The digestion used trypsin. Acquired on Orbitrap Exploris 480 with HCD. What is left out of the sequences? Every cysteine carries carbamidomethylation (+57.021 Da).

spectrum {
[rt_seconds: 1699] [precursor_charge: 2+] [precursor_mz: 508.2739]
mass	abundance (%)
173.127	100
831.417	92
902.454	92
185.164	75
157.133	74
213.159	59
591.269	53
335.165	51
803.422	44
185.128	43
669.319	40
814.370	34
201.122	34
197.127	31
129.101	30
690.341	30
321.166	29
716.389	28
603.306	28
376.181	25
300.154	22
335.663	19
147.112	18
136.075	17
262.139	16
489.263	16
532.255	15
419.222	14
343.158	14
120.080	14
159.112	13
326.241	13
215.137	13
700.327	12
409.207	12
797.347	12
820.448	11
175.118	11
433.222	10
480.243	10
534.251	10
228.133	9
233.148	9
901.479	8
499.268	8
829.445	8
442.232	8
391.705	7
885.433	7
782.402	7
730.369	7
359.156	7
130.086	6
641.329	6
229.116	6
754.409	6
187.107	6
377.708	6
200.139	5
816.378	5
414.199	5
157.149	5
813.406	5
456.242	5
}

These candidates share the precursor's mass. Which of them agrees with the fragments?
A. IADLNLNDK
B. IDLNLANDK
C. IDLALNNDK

A
Compare the matched b and y ions: 11 for A, 7 for B and 7 for C.

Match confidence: 99%
Ions assigned: 129.10 = y1-H2O; 130.09 = y1-NH3; 147.11 = y1; 157.13 = a2; 185.13 = b2; 262.14 = y2; 300.15 = b3; 343.16 = int(DLN); 359.16 = y3-NH3; 376.18 = y3; 414.20 = int(ADLN); 456.24 = int(DLNL); 489.26 = y4; 499.27 = p-H2O(2+); 603.31 = y5; 716.39 = y6; 754.41 = b7; 813.41 = y7-H2O; 831.42 = y7; 885.43 = y8-NH3; 902.45 = y8